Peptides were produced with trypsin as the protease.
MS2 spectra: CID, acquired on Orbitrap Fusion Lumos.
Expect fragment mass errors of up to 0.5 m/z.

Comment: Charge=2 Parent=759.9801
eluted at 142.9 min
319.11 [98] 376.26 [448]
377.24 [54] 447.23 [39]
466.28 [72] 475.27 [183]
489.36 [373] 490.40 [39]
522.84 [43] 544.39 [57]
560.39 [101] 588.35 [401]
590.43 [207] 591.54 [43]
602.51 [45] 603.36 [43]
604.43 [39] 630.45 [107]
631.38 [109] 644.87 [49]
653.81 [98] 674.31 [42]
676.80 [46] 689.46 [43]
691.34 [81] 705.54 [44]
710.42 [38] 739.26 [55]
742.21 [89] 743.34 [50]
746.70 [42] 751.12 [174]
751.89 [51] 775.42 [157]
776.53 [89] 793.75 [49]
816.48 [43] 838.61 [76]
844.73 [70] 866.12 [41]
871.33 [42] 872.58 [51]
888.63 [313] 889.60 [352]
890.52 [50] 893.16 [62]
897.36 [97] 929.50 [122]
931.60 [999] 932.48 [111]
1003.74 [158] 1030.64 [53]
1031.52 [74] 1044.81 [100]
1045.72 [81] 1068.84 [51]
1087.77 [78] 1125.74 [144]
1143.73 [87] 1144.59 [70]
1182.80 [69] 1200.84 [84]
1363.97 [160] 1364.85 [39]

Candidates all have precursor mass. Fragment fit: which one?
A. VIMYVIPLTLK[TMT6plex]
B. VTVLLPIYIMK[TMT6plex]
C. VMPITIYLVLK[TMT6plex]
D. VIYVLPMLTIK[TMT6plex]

It's D: VIYVLPMLTIK[TMT6plex]. Counting the matched b and y ions gives 10 for A, 3 for B, 8 for C and 15 for D.

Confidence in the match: near certain, 99%
Identified fragments: y2 = 489.36, y3 = 590.43, y6 = 931.60, y6(2+) = 466.28, y7 = 1044.81, y7(2+) = 522.84, y9(2+) = 653.81, y10(2+) = 710.42, b4 = 475.27, b5 = 588.35, b8 = 929.50, b9 = 1030.64, a4 = 447.23, a5 = 560.39, y1 or b3 = 376.26, y8-H2O or b10-H2O = 1125.74, y8 or b10 = 1143.73, p-H2O(2+) = 751.12, y2 M+1 = 490.40, y3 M+1 = 591.54, y6 M+1 = 932.48, y7 M+1 = 1045.72